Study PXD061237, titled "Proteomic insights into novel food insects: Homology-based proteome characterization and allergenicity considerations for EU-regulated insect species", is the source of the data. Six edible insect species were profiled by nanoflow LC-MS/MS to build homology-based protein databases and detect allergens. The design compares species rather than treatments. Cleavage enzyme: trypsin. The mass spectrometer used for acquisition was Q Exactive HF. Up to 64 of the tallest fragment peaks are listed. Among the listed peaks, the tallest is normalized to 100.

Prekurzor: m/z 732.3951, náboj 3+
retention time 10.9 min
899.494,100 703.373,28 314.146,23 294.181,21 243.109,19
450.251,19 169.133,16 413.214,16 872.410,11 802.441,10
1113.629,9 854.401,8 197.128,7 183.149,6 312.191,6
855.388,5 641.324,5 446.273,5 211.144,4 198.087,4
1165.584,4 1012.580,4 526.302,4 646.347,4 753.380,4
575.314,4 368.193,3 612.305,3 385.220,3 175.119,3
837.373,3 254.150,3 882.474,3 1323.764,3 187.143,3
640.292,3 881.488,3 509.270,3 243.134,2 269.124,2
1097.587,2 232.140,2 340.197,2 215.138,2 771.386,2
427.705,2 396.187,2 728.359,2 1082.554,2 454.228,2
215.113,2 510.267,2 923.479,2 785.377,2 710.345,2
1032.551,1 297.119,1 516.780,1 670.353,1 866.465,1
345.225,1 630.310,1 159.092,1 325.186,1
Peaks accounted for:
175.119: y1
232.140: y2
345.225: y3
446.273: y4
575.314: y5
646.347: y6
703.373: y7
802.441: y8
899.494: y9
450.251: y9^2
1012.580: y10
1113.629: y11
1323.764: y13
243.109: b2
314.146: b3
413.214: b4
526.302: b5
641.324: b6
728.359: b7
785.377: b8
872.410: b9
1082.554: b11
881.488: y9-18
882.474: y9-17
1032.551: y21-17^2
297.119: b3-17
396.187: b4-17
509.270: b5-17
710.345: b7-18
854.401: b9-18
855.388: b9-17
1165.584: b12-18
215.113: a2
385.220: a4
169.133: int(PV-28)
183.149: int(PI-28)
187.143: int(IT-28)
197.128: int(PV)
211.144: int(PI)
215.138: int(IT)
254.150: int(PVG)
294.181: int(PIT-18)
312.191: int(PIT)
325.186: int(PVGA)
454.228: int(PVGAE)
Best candidate: (cam)-GQAVLDSGSPITIPVGAETLGR
How sure: medium